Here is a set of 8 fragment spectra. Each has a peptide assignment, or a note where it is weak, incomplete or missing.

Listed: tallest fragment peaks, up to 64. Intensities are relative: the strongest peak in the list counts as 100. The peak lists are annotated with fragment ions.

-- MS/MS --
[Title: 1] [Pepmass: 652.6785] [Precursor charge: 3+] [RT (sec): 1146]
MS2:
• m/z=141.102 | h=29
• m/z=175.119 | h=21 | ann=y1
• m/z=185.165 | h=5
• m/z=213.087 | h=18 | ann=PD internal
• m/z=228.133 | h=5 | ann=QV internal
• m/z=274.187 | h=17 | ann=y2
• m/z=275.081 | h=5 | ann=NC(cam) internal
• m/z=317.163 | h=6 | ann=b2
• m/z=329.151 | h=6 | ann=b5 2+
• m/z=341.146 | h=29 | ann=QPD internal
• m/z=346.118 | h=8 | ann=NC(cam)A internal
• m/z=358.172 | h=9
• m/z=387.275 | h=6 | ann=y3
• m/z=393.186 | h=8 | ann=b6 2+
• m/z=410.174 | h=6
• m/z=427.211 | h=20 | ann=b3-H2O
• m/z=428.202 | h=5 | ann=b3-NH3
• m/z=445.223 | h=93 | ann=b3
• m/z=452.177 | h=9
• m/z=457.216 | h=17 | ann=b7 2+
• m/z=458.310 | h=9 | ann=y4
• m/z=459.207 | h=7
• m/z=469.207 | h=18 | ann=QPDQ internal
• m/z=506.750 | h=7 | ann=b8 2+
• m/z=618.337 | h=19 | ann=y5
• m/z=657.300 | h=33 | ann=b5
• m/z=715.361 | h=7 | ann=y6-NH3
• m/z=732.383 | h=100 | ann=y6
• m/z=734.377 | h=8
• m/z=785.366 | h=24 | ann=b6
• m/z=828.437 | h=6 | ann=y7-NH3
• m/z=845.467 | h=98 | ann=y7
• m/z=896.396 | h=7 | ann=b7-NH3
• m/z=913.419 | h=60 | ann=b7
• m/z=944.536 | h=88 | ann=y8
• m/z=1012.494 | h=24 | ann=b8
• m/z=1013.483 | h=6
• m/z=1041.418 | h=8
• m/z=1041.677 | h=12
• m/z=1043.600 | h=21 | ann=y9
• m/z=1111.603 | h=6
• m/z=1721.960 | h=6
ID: (cam)-KMQPDQQVVINC(cam)AIVR (medium)

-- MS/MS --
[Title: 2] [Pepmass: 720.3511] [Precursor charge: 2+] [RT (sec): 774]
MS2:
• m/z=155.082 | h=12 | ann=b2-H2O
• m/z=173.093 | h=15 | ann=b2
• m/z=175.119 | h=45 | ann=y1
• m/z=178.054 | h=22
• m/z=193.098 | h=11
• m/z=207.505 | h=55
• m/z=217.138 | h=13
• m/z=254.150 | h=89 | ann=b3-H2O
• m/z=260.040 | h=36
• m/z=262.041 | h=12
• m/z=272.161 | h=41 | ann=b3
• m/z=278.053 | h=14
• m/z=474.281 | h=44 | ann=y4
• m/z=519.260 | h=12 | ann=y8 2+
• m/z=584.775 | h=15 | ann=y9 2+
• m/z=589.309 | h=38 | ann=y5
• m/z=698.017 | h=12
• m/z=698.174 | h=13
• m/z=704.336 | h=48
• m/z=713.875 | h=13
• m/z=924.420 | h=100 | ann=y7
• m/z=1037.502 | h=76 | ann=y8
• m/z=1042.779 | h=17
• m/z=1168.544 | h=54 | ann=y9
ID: ATVMLYD(cam)DGNKR (very low)

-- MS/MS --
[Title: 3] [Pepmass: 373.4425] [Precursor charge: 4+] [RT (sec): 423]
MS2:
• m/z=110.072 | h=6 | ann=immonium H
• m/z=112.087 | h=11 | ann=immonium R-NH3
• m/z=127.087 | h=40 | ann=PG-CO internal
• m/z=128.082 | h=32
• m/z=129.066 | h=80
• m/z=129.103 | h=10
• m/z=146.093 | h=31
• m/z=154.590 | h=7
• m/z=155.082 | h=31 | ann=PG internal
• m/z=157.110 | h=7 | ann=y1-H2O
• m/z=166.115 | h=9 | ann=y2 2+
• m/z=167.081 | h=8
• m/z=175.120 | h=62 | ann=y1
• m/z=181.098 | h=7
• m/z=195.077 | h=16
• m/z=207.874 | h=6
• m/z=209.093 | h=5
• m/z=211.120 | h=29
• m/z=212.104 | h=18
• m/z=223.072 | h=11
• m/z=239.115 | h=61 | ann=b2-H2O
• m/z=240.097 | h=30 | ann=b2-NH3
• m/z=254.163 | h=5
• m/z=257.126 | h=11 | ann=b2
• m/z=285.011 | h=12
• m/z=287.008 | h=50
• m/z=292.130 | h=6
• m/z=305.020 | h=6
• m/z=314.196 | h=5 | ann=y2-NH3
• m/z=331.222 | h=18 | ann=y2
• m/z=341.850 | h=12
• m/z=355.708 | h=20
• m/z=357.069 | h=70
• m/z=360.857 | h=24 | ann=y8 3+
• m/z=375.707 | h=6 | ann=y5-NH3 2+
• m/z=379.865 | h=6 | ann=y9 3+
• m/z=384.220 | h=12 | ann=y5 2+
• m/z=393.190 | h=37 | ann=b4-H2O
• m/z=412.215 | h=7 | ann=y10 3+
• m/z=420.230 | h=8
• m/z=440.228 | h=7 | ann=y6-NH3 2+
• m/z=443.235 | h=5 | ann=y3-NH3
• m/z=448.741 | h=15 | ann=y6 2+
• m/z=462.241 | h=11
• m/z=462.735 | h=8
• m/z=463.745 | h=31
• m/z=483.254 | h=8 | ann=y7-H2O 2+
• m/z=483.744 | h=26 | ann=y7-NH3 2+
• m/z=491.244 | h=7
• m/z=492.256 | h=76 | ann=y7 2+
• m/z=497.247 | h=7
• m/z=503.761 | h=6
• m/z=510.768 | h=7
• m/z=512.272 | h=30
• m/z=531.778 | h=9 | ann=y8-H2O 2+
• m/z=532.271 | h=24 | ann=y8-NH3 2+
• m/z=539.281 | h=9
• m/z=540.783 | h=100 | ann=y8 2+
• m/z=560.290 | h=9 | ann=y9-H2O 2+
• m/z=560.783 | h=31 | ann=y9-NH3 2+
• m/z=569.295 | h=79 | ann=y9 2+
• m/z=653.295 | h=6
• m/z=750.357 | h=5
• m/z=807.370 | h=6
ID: QQPGPSEH(cam)IERR (very low) or QQPGPSE(cam)HIERR (very low) or QQPGPSEHIE(cam)RR (very low)

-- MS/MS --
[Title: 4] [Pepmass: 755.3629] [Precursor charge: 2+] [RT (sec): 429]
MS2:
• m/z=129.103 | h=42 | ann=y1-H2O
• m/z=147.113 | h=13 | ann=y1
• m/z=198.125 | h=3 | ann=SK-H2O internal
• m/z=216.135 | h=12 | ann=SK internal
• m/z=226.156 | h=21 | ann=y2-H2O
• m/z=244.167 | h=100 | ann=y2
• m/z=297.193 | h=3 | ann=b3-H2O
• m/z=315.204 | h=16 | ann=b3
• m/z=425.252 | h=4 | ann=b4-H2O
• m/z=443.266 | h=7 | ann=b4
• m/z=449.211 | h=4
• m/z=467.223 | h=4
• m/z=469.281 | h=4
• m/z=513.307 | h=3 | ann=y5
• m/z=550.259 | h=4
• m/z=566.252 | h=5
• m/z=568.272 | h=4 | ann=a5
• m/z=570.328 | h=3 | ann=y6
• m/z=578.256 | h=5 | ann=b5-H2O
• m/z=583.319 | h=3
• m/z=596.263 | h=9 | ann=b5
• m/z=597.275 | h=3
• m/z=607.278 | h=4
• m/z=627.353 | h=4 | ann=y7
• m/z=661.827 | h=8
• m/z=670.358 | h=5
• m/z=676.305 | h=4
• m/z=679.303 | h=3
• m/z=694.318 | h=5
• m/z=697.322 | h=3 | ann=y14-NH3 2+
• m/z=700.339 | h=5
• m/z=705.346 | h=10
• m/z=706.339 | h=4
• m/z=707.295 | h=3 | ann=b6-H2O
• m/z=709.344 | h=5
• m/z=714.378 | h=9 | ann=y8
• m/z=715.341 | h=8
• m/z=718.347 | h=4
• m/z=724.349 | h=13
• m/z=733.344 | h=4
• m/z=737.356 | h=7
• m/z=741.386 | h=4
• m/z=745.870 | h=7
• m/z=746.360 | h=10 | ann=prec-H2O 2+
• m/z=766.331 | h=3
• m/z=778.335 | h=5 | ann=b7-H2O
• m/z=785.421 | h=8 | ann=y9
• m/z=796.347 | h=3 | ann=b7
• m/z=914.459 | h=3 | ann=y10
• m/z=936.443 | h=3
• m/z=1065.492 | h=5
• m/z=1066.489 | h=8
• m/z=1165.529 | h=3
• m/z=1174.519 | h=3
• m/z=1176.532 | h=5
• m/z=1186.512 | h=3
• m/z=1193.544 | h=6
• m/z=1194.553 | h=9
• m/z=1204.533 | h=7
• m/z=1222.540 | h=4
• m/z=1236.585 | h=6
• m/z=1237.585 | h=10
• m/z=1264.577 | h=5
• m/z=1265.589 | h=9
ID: VSKQEEASGGPTAPK, carrying an aluminium ion in place of three protons (+23.958 Da) at an undetermined site (fairly high)

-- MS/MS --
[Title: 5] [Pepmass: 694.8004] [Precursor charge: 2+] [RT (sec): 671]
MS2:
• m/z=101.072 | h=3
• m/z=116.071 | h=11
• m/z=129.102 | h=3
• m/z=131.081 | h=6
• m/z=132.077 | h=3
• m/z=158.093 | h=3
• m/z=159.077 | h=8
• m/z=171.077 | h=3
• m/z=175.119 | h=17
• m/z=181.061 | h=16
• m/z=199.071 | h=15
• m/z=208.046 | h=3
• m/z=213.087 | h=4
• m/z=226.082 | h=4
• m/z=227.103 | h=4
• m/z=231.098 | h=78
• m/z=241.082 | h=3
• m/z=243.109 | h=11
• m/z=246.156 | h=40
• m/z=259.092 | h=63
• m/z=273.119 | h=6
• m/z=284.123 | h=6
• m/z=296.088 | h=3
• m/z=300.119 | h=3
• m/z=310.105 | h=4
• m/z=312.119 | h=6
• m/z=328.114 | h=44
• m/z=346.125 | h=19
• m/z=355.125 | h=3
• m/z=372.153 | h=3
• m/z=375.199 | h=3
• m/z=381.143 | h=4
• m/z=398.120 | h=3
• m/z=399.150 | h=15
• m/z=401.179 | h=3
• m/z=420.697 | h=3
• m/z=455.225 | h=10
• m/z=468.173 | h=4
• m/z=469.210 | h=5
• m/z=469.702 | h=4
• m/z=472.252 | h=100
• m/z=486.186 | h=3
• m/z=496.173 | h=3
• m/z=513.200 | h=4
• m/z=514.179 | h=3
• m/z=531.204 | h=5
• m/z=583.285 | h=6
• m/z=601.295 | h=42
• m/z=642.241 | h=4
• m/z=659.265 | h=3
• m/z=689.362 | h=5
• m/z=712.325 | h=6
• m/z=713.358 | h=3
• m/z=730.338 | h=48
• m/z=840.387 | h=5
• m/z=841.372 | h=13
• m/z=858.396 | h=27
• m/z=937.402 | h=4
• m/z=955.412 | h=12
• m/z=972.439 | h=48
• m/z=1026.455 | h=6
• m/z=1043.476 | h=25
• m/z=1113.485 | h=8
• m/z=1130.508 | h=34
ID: not identified

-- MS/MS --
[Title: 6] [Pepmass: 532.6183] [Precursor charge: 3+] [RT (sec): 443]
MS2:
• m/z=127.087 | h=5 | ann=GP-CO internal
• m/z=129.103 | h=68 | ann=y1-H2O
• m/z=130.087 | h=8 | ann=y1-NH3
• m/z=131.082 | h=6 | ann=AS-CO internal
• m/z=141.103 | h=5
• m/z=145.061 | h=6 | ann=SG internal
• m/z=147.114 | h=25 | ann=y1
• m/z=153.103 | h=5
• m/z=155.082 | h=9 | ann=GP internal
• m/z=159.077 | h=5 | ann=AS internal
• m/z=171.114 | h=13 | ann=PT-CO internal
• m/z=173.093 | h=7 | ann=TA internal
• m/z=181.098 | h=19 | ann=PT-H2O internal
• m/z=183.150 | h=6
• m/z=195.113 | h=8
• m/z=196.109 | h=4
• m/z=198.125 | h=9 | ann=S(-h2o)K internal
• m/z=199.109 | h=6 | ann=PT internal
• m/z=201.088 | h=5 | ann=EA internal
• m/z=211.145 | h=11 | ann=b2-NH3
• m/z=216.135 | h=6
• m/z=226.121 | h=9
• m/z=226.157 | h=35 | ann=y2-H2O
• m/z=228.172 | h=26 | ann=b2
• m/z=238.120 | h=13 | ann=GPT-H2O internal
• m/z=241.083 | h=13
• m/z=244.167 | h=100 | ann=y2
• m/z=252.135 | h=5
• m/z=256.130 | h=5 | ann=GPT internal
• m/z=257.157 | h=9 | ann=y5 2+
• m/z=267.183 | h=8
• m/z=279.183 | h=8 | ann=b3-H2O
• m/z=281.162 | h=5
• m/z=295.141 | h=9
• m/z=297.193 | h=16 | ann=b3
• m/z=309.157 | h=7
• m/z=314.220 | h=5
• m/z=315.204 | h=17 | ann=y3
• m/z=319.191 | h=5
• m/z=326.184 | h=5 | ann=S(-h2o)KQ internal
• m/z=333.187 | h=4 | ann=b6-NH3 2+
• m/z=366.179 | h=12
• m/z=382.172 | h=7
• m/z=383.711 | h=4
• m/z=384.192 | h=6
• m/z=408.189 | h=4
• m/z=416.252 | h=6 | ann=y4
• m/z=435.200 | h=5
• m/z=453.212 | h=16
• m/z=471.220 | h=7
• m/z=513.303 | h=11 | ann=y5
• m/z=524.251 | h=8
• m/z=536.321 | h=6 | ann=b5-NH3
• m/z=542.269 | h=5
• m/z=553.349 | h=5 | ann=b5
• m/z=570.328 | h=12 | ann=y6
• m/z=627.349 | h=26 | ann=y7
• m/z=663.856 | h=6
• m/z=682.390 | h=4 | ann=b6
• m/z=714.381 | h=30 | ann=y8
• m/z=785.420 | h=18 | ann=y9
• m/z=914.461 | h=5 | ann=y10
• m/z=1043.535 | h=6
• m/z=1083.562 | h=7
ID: KVS(-h2o)KQEEASGGPTAPK (fairly high)
Order not shown by the fragments: K1-V2, K4-Q5

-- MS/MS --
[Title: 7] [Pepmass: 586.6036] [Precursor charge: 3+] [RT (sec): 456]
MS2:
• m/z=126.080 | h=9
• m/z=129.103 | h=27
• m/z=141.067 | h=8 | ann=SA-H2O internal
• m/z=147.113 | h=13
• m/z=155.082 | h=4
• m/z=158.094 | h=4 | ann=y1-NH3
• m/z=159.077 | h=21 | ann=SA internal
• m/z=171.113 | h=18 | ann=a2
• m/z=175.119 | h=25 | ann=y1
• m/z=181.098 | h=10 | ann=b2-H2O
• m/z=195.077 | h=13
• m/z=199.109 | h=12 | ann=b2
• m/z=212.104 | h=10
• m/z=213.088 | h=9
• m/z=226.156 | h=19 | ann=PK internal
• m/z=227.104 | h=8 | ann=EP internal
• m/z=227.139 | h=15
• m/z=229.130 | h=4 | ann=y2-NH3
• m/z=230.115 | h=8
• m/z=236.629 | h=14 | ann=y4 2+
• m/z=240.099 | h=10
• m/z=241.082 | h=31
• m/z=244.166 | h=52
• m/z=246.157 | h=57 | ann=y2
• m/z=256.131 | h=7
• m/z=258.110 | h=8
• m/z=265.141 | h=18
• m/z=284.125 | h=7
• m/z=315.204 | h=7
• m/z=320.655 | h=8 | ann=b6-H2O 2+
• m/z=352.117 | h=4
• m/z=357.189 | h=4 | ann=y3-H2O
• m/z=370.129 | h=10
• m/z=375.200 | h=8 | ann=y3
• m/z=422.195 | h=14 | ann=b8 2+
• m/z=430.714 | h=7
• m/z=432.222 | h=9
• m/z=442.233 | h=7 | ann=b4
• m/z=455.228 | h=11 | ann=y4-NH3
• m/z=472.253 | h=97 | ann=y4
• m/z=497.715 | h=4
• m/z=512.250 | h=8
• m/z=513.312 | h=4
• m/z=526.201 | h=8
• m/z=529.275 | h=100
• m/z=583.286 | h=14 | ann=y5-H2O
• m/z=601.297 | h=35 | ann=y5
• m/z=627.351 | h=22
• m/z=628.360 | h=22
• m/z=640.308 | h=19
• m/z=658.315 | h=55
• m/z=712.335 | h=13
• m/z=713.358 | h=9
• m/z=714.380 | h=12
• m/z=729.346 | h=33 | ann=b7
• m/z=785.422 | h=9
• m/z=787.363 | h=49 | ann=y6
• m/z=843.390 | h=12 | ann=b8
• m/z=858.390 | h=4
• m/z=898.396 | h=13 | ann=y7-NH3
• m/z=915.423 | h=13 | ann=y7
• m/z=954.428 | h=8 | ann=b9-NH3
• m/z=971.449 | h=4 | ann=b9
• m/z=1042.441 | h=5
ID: TPKDESANQE(cam)EPEAR (medium)

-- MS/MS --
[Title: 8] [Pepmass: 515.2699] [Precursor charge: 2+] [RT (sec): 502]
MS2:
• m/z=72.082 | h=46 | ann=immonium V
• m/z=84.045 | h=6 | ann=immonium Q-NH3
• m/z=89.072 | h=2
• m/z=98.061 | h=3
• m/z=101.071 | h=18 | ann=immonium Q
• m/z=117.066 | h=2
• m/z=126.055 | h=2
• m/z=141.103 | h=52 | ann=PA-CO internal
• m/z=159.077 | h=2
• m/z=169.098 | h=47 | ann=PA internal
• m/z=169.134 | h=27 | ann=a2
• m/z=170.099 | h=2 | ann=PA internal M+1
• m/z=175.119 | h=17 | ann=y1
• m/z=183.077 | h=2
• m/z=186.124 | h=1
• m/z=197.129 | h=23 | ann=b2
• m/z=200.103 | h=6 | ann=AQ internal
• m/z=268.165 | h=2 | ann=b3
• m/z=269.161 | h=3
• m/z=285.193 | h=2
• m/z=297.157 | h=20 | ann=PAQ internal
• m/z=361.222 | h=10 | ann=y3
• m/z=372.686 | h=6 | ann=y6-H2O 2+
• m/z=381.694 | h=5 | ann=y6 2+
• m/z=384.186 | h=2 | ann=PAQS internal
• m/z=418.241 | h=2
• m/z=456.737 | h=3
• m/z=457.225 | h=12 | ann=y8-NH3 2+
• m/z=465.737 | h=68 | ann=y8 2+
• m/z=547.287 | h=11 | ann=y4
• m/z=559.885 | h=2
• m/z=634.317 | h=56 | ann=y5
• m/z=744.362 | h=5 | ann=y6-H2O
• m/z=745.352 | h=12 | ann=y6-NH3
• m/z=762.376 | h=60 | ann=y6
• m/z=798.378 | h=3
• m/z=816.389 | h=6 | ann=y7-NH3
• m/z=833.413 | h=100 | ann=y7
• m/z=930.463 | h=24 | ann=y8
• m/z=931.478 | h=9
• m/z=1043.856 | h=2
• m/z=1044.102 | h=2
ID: VPAQSE(cam)SVR (medium)

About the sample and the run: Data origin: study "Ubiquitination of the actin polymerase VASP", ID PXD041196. Derived from Homo sapiens. Conditions of this sample: strain: HEK293; material: immunoprecipitated Myc-VASP gel band; genotype: overexpression of Myc-tagged human VASP; treatment: MG-132; dose: 10 µM; time: 1 h; extract: Myc immunoprecipitation. The digesting enzyme was trypsin. Measured on Q Exactive HF (HCD).